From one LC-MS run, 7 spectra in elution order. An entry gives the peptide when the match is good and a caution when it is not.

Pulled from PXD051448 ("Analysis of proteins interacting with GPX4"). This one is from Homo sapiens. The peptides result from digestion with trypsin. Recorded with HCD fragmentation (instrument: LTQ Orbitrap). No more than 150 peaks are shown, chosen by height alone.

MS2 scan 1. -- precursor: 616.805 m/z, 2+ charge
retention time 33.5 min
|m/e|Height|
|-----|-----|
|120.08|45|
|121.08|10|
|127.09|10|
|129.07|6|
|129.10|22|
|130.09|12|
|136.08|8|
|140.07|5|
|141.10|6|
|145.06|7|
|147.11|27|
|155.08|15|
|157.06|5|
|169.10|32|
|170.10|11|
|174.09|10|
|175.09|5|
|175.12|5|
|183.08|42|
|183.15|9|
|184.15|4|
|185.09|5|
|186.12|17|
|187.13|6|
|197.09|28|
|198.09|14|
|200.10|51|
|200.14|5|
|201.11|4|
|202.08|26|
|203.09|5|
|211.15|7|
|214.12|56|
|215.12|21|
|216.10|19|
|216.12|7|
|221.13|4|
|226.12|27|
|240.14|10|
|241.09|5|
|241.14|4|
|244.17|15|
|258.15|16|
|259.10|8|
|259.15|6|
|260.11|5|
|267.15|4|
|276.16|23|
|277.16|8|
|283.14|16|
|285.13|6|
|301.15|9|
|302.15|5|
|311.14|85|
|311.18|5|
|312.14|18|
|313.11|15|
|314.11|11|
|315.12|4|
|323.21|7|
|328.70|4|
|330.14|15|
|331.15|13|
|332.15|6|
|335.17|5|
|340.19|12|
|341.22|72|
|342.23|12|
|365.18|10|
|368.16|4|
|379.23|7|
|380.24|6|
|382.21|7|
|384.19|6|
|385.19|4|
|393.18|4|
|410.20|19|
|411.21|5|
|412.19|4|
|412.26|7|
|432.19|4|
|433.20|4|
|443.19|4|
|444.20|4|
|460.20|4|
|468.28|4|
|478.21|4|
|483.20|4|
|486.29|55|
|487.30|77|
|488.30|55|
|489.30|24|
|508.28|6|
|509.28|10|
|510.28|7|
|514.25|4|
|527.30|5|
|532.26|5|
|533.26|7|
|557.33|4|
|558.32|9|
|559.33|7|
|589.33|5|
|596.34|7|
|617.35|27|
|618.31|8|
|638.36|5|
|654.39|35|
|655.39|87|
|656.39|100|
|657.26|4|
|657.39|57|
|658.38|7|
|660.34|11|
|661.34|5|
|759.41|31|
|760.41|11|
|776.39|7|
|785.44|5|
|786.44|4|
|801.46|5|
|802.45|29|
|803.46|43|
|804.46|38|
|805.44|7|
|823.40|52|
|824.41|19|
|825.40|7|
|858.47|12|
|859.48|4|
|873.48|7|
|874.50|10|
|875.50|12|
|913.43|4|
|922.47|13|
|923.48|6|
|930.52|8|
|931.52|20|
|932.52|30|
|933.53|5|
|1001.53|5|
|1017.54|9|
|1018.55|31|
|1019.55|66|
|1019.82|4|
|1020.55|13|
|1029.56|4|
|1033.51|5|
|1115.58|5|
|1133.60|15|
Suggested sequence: [+27.9949]-GPQVYTM[+15.9949]APPK
Certainty: strong
Modifications: formylation on the N-terminus and oxidation on M7; Monoisotopic mass: 1231.5907 Da; Share of listed intensity explained: 24%; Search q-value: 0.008
Ion assignments: 311.14 (b3) | 341.22 (y3) | 823.40 (y7) | 183.08 (b2) | 759.41 (y7-64) | 147.11 (y1) | 129.10 (y1-18) | 824.41 (y7+i) | 410.20 (b4) | 312.14 (b3+i) | 283.14 (a3) | 244.17 (y2) | 155.08 (a2) | 922.47 (y8) | 858.47 (y8-64) | 130.09 (y1-17) | 660.34 (y6) | 760.41 (y7-64+i) | 136.08 (immonium Y) | 323.21 (y3-18) | 382.21 (a4) | 596.34 (y6-64) | 412.26 (y4) | 825.40 (y7+2i) | 923.48 (y8+i) | 661.34 (y6+i) | 411.21 (b4+i) | 1033.51 (y9-17) | 393.18 (b4-17)

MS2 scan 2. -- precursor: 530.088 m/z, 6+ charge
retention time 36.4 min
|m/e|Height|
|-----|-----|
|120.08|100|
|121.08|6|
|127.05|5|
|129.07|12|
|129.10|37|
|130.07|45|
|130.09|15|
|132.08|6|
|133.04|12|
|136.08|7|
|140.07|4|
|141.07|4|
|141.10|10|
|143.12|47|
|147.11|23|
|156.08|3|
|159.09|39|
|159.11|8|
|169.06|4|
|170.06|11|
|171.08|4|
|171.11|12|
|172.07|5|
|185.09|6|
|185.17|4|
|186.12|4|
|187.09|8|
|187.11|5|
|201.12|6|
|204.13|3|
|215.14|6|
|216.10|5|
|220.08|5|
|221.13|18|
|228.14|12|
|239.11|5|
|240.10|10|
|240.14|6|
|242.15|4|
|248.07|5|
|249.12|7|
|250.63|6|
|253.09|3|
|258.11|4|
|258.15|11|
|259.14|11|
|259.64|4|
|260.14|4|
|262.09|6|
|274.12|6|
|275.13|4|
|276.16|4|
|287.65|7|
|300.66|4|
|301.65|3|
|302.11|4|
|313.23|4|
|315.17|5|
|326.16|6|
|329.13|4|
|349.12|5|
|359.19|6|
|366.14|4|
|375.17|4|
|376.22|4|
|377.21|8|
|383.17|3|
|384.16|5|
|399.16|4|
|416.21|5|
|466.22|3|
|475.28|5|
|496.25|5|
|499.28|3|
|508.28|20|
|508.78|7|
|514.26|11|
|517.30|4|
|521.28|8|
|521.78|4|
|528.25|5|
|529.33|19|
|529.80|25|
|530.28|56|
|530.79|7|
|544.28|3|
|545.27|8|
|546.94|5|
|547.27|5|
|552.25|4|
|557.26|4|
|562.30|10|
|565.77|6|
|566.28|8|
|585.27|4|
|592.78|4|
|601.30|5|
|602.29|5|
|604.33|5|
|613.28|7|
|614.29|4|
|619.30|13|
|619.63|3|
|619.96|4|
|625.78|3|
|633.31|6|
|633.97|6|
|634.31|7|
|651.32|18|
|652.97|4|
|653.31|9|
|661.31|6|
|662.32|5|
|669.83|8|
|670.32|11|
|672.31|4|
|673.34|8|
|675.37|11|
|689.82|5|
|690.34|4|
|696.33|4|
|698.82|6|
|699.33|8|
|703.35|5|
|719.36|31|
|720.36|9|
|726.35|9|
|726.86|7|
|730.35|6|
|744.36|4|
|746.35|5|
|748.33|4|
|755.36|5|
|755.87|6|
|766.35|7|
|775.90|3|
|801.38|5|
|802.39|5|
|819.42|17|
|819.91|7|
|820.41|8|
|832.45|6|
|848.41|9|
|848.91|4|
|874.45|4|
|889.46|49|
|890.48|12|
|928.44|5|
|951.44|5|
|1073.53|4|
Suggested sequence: [+57.0215]-KETWQQGNTFTC[+57.0215]SVLHEGLHNHHTEK
Certainty: weak
Alternatives: KE[+57.0215]TWQQGNTFTC[+57.0215]SVLHEGLHNHHTEK [very weak]
Too few site-determining ions to place the modification firmly.
Ion assignments (first sequence): 120.08 (immonium F) | 130.07 (y2-17^2) | 159.09 (immonium W) | 129.10 (y1-18) | 147.11 (y1) | 651.32 (y5) | 819.42 (y14^2) | 130.09 (y1-17) | 133.04 (immonium C(cam)) | 258.15 (y2-18) | 514.26 (y4) | 726.35 (y12^2) | 566.28 (b9^2+i) | 669.83 (y11^2) | 377.21 (y3) | 249.12 (y4-17^2) | 726.86 (y12^2+i) | 121.08 (immonium F+i) | 661.31 (y11-17^2) | 633.31 (y5-18) | 730.35 (b5) | 565.77 (b9^2) | 359.19 (y3-18) | 326.16 (y5^2) | 496.25 (y4-18) | 315.17 (b2) | 528.25 (y9-17^2) | 602.29 (b4) | 349.12 (internal TC[+57.0215]S) | 416.21 (b3) | 689.82 (b11^2) | 601.30 (y10^2) | 592.78 (y10-17^2) | 748.33 (y6-17) | 557.26 (b9-17^2) | 186.12 (b1) | 585.27 (b4-17) | 276.16 (y2) | 775.90 (y13^2) | 301.65 (b4^2)

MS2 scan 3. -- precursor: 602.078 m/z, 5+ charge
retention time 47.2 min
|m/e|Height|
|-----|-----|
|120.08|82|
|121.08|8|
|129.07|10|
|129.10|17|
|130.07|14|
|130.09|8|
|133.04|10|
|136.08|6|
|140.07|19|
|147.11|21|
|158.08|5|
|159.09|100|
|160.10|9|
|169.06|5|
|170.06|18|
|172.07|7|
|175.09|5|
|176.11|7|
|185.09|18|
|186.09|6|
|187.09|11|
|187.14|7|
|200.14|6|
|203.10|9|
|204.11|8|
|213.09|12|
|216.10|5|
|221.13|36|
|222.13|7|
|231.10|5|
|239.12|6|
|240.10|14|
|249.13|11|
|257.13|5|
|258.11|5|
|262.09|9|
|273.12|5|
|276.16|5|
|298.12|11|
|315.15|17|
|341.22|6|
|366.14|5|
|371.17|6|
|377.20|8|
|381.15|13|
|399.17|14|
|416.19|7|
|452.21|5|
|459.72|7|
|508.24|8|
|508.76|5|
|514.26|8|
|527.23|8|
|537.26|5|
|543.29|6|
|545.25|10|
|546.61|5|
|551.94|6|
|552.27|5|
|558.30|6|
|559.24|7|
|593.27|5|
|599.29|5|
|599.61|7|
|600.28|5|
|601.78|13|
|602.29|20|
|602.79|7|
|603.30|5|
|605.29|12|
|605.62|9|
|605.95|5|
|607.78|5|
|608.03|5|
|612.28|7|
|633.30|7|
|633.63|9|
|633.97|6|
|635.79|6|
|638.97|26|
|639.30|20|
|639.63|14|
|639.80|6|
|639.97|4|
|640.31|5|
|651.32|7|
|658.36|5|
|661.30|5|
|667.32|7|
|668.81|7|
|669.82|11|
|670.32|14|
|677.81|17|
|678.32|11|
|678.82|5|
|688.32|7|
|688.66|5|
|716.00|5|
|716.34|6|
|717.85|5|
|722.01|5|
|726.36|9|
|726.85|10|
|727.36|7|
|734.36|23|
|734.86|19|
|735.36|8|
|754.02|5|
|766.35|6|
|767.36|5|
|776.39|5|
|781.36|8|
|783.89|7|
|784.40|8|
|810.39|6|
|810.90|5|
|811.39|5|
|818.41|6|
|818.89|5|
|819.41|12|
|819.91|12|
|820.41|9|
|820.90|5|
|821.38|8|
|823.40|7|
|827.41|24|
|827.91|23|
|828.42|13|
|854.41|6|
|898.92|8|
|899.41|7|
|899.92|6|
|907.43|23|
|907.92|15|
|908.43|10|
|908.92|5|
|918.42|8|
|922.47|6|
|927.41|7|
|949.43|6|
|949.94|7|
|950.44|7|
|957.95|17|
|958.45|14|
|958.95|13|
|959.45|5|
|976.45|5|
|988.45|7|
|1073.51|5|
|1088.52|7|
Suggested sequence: ETWQQGNTFTC[+57.0215]SVLHEGLHNH[+15.9949]HTEK
Certainty: moderate
Alternatives: ETWQQGNTFTC[+57.0215]SVLHEGLHNHH[+15.9949]TEK [very weak]
Too few site-determining ions to place the modification firmly.
Ion assignments (first sequence): 159.09 (immonium W) | 120.08 (immonium F) | 638.97 (y16^3) | 827.41 (y14^2) | 827.91 (y14^2+i) | 734.36 (y12^2) | 907.43 (y15^2) | 147.11 (y1) | 639.30 (y16^3+i) | 734.86 (y12^2+i) | 677.81 (y11^2) | 957.95 (y16^2) | 315.15 (internal WQ) | 129.10 (y1-18) | 907.92 (y15^2+i) | 399.17 (b3-18) | 958.45 (y16^2+i) | 639.63 (y16^3+2i) | 958.95 (y16^2+2i) | 828.42 (y14^2+2i) | 213.09 (b2-18) | 605.29 (y15^3) | 678.32 (y11^2+i) | 249.13 (y4-17^2) | 133.04 (immonium C(cam)) | 908.43 (y15^2+2i) | 203.10 (a2) | 160.10 (immonium W+i) | 262.09 (internal TC[+57.0215]) | 605.62 (y15^3+i) | 784.40 (y13^2+i) | 821.38 (y21^3) | 377.20 (y3) | 121.08 (immonium F+i) | 527.23 (b4-18) | 781.36 (y6) | 898.92 (y15-17^2) | 130.09 (y1-17) | 735.36 (y12^2+2i) | 514.26 (y4) | 918.42 (y7) | 783.89 (y13^2) | 416.19 (internal TWQ) | 927.41 (b8-18) | 668.81 (y11-18^2) | 172.07 (internal GN) | 899.41 (y15-17^2+i) | 949.94 (y16-17^2+i) | 1088.52 (y9) | 459.72 (y7^2) | 988.45 (b17^2) | 667.32 (y5) | 950.44 (y16-17^2+2i) | 899.92 (y15-17^2+2i) | 551.94 (y14^3) | 818.41 (y14-18^2) | 949.43 (y16-17^2) | 239.12 (internal HT) | 605.95 (y15^3+2i) | 1073.51 (y18-17^2) | 276.16 (y2) | 273.12 (internal GNT) | 818.89 (y14-17^2) | 678.82 (y11^2+2i) | 257.13 (internal QQ) | 452.21 (y11^3) | 231.10 (b2) | 959.45 (y16^2+3i) | 216.10 (internal NT) | 552.27 (y14^3+i) | 639.97 (y16^3+3i)

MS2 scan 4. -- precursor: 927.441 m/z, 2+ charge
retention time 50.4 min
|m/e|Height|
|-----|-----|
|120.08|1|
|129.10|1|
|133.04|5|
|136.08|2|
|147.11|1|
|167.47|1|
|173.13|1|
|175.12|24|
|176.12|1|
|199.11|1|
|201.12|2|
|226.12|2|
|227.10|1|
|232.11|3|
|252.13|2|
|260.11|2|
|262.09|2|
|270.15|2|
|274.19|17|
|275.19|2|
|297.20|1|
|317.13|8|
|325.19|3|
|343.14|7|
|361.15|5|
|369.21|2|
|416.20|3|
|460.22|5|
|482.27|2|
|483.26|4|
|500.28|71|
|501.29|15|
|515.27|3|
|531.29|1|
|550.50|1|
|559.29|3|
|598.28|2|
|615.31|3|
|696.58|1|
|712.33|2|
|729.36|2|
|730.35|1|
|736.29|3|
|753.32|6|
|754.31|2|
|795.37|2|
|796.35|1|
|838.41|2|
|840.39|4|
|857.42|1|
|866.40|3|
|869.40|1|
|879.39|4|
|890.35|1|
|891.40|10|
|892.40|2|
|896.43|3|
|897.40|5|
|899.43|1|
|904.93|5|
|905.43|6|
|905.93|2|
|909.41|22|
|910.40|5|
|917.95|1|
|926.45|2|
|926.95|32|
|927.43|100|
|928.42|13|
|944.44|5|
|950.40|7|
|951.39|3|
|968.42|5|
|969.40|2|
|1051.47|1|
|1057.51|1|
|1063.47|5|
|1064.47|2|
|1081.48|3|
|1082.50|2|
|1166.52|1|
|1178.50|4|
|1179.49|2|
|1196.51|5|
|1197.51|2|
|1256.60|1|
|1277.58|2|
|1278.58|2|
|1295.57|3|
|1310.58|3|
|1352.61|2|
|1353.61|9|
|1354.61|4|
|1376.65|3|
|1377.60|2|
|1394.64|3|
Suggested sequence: VTC[+57.0215]VVVDISQNDPEVR + an aluminium ion in place of three protons (+23.958 Da) (site open)
Certainty: strong
Ion assignments: 500.28 (y4) | 175.12 (y1) | 274.19 (y2) | 501.29 (y4+i) | 343.14 (b3-18) | 133.04 (immonium C(cam)) | 944.44 (y8) | 460.22 (b4) | 361.15 (b3) | 1196.51 (y10) | 840.39 (y7-17) | 483.26 (y4-17) | 1178.50 (y10-18) | 1295.57 (y11) | 559.29 (b5) | 232.11 (internal C[+57.0215]V-28) | 1394.64 (y12) | 1376.65 (y12-18) | 615.31 (y5) | 275.19 (y2+i) | 1197.51 (y10+i) | 201.12 (b2) | 598.28 (y5-17) | 1377.60 (y12-17) | 712.33 (y6-17) | 729.36 (y6) | 1277.58 (y11-18) | 260.11 (internal C[+57.0215]V) | 482.27 (y4-18) | 262.09 (internal TC[+57.0215]) | 1278.58 (y11-18+i) | 857.42 (y7) | 227.10 (internal PE) | 1057.51 (y9) | 173.13 (a2) | 531.29 (a5) | 176.12 (y1+i) | 869.40 (y15-17^2) | 199.11 (internal PE-28)

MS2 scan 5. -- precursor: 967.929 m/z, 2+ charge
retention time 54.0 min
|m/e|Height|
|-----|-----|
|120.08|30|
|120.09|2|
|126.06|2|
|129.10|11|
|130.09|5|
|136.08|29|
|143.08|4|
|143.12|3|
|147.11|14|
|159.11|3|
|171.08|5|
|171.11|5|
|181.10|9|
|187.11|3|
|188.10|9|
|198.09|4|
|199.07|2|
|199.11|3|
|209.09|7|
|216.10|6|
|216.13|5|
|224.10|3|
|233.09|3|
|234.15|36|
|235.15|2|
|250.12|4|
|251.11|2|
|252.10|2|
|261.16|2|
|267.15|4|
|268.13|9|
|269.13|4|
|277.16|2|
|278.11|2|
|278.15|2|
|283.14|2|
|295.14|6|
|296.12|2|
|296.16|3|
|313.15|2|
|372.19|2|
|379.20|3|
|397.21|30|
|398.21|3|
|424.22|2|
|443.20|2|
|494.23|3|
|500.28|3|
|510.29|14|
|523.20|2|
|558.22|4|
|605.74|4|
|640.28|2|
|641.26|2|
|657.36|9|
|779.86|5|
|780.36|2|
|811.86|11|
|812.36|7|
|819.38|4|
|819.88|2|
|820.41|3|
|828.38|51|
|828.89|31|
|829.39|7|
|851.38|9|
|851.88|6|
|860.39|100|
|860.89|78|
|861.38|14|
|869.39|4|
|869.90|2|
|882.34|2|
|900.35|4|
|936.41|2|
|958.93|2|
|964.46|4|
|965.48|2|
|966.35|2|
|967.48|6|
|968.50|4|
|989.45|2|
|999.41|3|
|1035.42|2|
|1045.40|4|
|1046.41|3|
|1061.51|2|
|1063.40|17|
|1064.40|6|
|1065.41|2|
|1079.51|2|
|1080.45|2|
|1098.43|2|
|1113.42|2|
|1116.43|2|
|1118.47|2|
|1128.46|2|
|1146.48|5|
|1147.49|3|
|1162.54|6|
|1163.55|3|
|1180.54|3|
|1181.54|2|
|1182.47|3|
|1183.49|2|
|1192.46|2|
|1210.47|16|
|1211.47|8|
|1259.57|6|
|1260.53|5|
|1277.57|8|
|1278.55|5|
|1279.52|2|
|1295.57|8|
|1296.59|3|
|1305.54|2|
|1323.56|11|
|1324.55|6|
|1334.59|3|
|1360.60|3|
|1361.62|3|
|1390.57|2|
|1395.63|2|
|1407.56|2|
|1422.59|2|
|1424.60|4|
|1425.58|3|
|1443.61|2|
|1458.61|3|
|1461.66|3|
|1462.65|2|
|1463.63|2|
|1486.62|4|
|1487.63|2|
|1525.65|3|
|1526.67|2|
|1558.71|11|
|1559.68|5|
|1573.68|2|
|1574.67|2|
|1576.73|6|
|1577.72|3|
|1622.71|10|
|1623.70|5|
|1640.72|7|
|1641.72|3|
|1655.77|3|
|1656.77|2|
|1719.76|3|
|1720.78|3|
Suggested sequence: no confident match

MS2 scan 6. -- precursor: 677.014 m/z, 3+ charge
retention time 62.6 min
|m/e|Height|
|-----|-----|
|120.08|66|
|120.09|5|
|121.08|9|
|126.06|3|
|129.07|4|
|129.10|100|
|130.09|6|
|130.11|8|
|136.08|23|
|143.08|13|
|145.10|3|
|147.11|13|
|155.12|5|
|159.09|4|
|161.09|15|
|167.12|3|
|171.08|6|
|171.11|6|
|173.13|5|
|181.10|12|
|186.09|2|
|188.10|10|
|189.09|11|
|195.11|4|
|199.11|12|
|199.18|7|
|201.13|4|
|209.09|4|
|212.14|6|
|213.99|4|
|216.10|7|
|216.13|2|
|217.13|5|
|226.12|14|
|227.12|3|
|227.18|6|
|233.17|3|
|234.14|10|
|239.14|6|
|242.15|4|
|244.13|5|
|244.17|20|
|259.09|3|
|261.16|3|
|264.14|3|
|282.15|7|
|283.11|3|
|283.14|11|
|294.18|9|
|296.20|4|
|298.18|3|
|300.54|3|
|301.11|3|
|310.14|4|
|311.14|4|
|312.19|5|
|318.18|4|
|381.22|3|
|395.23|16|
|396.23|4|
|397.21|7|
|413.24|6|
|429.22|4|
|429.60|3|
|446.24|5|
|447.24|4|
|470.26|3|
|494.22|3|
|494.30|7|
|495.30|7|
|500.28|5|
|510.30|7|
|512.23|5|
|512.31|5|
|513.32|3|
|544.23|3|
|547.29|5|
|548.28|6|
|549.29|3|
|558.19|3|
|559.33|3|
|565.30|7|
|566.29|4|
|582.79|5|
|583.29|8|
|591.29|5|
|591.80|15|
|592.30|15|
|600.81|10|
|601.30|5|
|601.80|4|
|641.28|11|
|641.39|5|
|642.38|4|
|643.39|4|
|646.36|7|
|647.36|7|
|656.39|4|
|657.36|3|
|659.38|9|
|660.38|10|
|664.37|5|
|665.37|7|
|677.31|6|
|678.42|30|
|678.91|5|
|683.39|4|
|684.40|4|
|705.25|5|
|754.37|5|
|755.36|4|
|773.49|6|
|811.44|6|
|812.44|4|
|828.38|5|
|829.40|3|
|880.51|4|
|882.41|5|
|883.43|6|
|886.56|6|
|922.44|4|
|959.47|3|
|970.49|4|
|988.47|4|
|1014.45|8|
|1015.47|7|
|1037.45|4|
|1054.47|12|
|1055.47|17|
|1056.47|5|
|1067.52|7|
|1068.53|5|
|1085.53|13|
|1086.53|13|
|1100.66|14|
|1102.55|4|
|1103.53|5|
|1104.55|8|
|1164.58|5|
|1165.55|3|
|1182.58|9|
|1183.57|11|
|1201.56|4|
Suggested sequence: no confident match

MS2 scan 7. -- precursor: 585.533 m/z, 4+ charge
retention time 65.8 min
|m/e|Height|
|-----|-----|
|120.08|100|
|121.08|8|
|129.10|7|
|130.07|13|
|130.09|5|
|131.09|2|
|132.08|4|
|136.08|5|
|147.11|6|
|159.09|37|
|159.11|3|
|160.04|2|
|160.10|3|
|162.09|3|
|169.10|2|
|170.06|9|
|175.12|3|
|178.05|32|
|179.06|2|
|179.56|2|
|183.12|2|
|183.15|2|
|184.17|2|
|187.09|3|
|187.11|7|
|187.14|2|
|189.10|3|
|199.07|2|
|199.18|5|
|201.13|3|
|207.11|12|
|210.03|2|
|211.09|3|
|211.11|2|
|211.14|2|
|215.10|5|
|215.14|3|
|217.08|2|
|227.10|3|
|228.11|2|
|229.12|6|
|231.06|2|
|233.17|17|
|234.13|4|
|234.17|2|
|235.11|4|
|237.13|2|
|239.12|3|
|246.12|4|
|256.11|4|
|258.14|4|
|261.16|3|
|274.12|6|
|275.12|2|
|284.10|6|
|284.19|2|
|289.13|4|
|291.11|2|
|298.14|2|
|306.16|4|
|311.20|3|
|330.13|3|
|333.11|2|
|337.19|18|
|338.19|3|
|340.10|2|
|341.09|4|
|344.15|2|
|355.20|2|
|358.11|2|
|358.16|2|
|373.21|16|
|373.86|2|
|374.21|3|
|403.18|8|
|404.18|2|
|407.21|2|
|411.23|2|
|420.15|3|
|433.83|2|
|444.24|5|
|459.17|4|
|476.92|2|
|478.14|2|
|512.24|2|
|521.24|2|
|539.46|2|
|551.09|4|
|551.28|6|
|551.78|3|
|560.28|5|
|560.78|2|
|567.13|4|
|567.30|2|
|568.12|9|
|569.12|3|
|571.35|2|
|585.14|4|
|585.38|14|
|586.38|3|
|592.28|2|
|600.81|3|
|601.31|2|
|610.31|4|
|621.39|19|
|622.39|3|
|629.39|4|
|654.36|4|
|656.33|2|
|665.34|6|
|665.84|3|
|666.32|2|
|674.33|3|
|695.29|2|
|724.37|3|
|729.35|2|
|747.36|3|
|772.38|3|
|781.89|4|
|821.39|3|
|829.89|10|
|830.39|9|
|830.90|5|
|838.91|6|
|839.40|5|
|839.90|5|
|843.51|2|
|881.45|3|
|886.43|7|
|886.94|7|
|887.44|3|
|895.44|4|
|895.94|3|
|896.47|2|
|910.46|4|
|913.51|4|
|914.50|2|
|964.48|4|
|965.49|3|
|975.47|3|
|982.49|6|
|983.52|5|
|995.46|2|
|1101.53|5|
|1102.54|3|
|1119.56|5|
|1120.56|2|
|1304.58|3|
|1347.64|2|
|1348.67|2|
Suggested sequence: unassigned